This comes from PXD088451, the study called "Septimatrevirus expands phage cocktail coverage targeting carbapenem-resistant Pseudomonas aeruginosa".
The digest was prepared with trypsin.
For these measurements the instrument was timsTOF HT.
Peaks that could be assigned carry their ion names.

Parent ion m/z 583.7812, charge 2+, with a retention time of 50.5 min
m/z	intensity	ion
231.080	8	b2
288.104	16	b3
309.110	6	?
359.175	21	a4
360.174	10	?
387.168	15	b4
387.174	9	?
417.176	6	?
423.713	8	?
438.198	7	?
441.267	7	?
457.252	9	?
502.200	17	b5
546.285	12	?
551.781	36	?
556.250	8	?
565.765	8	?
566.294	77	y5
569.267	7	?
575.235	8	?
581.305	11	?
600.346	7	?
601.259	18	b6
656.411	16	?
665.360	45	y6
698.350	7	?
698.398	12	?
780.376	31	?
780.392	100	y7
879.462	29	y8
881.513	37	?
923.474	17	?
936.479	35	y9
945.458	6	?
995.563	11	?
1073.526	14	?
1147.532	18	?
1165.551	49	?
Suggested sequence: (+27.99)-MAGVDVGSFQK
Certainty: 0.80
Other contenders: none in contention